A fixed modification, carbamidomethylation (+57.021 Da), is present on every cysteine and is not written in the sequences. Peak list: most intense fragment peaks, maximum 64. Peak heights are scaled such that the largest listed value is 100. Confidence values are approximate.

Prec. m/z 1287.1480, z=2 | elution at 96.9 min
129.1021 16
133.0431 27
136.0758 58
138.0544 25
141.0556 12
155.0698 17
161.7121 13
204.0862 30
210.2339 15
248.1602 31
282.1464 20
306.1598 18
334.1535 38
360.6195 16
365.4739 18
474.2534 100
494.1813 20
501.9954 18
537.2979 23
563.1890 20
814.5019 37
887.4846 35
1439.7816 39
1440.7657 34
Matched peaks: 474.25 y4, 1439.78 y13, 334.15 b2, 887.48 y8, 248.16 y2, 133.04 imm C(cam), 494.18 b3, 306.16 a2, 129.10 y1-H2O
Interpretation: FWCPTTVELPNEIVNVSLPETK
Match confidence: probable, 90%
Next best: none
Formula: C117H181N27O36S
Monoisotopic mass: 2572.2883 Da
Error: -2.7 ppm
Backbone bonds with an ion: 6 of 21
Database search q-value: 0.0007
From protein: Trans-1,2-dihydrobenzene-1,2-diol dehydrogenase (LOC412231, A0A7M7R7J4)
Observed mass: 2572.281 Da

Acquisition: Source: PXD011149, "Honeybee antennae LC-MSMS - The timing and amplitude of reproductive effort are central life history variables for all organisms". Source organism: Apis mellifera. Protease for the digest: trypsin. Acquisition instrument: Q Exactive.